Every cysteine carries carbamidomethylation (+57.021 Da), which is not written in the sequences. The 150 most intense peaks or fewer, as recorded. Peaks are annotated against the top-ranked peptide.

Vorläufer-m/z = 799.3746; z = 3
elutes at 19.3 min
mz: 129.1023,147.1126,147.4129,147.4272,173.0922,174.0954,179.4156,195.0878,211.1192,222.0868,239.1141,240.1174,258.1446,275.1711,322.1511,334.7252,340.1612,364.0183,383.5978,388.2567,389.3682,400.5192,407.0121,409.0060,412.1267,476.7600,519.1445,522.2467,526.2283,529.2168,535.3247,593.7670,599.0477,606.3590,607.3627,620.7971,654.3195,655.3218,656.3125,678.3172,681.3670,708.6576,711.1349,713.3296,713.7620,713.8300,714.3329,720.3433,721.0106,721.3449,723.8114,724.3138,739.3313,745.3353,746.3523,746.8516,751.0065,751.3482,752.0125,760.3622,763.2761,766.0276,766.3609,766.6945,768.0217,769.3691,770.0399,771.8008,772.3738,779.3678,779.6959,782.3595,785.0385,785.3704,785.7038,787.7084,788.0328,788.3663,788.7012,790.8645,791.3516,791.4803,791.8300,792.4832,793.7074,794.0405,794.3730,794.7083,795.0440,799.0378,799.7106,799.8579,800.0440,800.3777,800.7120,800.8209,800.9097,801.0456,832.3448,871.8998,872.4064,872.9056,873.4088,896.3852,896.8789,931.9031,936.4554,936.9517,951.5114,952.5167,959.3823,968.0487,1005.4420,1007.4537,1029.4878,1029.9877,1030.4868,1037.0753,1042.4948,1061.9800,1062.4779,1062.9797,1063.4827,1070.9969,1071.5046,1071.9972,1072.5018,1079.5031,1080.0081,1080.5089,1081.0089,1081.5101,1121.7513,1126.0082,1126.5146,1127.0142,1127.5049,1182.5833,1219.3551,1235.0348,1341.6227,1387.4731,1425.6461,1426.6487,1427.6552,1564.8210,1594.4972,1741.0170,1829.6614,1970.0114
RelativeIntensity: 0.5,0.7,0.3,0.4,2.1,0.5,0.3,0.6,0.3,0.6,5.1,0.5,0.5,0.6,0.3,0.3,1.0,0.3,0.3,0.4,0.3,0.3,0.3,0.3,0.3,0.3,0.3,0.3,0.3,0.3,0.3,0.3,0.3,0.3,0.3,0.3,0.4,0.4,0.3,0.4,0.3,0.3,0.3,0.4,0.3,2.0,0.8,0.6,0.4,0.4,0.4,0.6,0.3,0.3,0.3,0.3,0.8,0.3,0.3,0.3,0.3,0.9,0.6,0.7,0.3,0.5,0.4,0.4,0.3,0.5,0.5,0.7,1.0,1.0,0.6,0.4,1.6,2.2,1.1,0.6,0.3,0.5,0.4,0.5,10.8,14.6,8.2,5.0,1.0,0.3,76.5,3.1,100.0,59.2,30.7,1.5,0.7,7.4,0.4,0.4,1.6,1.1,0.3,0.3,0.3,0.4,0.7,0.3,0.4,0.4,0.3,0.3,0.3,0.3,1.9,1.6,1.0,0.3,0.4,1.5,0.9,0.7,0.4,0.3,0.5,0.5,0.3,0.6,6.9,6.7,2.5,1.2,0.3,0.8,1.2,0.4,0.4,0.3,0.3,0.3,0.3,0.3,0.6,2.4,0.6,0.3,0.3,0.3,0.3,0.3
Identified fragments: y(1) +K (147.1126); y(2) +Q (275.1711); y(3) +I (388.2567); y(4) +F (535.3247); y(5) +A (606.3590); y(7) +GK (791.4803); y(8) +C (951.5114); y(14)^2 (871.8998); y(18)^2 (1079.5031); b(2) +TH (239.1141); b(3) +T (340.1612); b(5) +GE (526.2283); b(6) +K (654.3195); b(9) +PYQ (1042.4948); y(1)-18 (129.1023); y(2)-17 (258.1446); y(18)-17^2 (1070.9969); b(3)-18 (322.1511); a(2) (211.1192); precursor-17^3 (793.7074); b(2) M+1 (240.1174); precursor-17^3 M+1 (794.0405); precursor-17^3 M+2 (794.3730); precursor-17^3 M+3 (794.7083); y(8) M+1 (952.5167); y(18)-17^2 M+1 (1071.5046); y(18)-17^2 M+2 (1071.9972); y(18)-17^2 M+3 (1072.5018)
Putative peptide: THTGEKPYQCNECGKAFIQK (99%)
Modifications: only the fixed ones
Residues whose order the peaks leave open: T1-H2, G4-E5, P7-Q9, C10-E12, G14-K15

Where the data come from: Sample details: run type: standard. Fragmentation used: HCD. The peptides are synthetic standards.